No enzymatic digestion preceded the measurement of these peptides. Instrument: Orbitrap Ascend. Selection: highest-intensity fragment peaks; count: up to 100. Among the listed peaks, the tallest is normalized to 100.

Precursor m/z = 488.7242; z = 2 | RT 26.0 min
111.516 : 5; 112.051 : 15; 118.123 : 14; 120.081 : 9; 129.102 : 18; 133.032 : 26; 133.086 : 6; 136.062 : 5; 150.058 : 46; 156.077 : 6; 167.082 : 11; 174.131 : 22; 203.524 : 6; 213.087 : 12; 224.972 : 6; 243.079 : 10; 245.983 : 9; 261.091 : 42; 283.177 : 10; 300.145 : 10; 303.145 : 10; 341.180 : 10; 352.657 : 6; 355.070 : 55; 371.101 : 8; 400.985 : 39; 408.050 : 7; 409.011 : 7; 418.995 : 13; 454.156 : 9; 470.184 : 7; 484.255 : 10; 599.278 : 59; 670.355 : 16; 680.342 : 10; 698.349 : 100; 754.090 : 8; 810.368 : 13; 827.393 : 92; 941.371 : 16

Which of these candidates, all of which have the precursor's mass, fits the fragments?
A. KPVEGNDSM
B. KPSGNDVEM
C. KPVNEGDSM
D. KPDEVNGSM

Candidate B.

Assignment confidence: very strong, 99%
Peaks accounted for: 150.058 [y1], 261.091 [y2-H2O], 300.145 [b6^2+], 484.255 [b5], 599.278 [b6], 670.355 [a7], 680.342 [b7-H2O], 698.349 [b7], 810.368 [b8-NH3], 827.393 [b8]